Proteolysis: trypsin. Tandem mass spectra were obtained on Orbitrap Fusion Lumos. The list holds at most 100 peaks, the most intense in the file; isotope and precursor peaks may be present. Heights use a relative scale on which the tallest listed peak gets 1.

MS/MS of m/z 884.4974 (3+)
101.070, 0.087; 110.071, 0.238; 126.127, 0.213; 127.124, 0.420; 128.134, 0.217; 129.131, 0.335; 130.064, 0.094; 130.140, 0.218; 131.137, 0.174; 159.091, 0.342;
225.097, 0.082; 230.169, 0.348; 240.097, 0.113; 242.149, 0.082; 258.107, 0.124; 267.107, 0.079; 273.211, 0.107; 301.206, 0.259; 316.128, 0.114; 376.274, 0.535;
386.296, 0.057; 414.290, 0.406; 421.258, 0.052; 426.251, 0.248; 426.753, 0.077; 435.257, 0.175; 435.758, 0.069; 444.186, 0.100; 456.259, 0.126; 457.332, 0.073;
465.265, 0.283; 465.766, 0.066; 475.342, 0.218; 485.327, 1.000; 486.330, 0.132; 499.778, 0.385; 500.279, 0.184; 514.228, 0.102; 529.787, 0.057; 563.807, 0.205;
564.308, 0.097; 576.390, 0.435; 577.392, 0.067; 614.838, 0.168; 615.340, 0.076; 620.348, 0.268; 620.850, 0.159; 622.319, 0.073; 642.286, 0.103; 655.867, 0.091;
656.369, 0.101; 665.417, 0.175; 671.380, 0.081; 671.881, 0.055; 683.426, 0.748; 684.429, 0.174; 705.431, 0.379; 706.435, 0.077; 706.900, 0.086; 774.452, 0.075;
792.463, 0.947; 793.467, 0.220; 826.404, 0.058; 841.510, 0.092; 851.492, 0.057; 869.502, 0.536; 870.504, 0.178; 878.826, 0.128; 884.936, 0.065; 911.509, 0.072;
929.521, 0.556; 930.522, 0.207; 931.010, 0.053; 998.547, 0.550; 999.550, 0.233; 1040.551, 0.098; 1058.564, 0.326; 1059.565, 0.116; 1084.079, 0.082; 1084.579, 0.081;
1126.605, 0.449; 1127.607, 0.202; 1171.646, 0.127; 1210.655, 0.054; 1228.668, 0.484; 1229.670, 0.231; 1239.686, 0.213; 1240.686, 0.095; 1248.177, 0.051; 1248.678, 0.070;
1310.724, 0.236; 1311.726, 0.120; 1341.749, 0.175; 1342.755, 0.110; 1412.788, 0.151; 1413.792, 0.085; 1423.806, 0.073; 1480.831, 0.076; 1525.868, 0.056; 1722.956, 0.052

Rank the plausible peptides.
1. (tmt)-ALAPTWEQLALGLEHSETVK(tmt) - near certain

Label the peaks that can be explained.
376.274 [y1] | 475.342 [y2] | 576.390 [y3] | 705.431 [y4] | 792.463 [y5] | 929.521 [y6] | 465.265 [y6 2+] | 1058.564 [y7] | 529.787 [y7 2+] | 1171.646 [y8] | 1228.668 [y9] | 614.838 [y9 2+] | 1341.749 [y10] | 671.380 [y10 2+] | 1412.788 [y11] | 706.900 [y11 2+] | 1525.868 [y12] | 1084.079 [y17 2+] | 301.206 [b1] | 414.290 [b2] | 485.327 [b3] | 683.426 [b5] | 869.502 [b6] | 998.547 [b7] | 1126.605 [b8] | 1239.686 [b9] | 1310.724 [b10] | 1423.806 [b11] | 1480.831 [b12] | 1722.956 [b14] | 774.452 [y5-H2O] | 911.509 [y6-H2O] | 456.259 [y6-H2O 2+] | 1040.551 [y7-H2O] | 1210.655 [y9-H2O] | 665.417 [b5-H2O] | 851.492 [b6-H2O] | 273.211 [a1] | 386.296 [a2] | 457.332 [a3] | 841.510 [a6] | 878.826 [precursor-NH3 3+] | 225.097 [HS internal] | 240.097 [EQ-H2O internal] | 242.149 [QL internal] | 258.107 [EQ internal] | 267.107 [EH internal] | 316.128 [WE internal] | 444.186 [WEQ internal] | 514.228 [PTWE internal] | 642.286 [PTWEQ internal] | 101.070 [Q immonium] | 110.071 [H immonium] | 159.091 [W immonium] | 230.169 [intact tag] | 126.127 [reporter ion] | 127.124 [reporter ion] | 128.134 [reporter ion] | 129.131 [reporter ion] | 130.140 [reporter ion] | 131.137 [reporter ion] | 465.766 [y6 2+ isotope] | 486.330 [b3 isotope] | 577.392 [y3 isotope] | 615.340 [y9 2+ isotope] | 671.881 [y10 2+ isotope] | 684.429 [b5 isotope] | 706.435 [y4 isotope] | 793.467 [y5 isotope] | 870.504 [b6 isotope] | 930.522 [y6 isotope] | 999.550 [b7 isotope] | 1059.565 [y7 isotope] | 1084.579 [y17 2+ isotope] | 1127.607 [b8 isotope] | 1229.670 [y9 isotope] | 1240.686 [b9 isotope] | 1311.726 [b10 isotope] | 1342.755 [y10 isotope] | 1413.792 [y11 isotope]